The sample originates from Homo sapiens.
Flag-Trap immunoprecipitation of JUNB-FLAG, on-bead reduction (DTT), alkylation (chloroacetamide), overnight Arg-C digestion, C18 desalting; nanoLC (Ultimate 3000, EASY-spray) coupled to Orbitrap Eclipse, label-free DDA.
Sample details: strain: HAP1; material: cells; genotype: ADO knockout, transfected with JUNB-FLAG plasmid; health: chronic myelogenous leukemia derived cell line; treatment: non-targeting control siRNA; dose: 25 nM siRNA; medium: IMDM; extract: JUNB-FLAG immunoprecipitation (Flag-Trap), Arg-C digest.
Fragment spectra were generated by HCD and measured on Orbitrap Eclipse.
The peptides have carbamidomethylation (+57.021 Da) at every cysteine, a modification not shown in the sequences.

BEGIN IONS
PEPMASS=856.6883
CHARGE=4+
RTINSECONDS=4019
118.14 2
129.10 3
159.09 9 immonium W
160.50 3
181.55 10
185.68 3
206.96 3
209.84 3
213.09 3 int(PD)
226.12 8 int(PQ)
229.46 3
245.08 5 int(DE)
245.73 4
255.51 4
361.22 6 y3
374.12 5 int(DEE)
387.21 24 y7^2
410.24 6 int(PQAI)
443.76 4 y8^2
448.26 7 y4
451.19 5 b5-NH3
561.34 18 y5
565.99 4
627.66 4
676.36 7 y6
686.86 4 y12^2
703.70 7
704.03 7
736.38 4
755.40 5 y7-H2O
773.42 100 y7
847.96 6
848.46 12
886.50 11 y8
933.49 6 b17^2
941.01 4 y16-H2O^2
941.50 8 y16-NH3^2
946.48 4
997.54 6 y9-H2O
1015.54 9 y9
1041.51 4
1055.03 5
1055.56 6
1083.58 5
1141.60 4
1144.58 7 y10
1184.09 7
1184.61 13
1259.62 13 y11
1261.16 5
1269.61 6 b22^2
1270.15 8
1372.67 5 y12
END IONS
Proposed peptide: GNPQAITPEPFHHVVLQWLDEELPDLSVSR
Certainty: 0.90
Modified residues: none
Explained intensity: 67%
Cleavages seen: 11 of 29
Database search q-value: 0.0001
From protein: Methionine--tRNA ligase, mitochondrial (MARS2, Q96GW9)
Protein's organism: Homo sapiens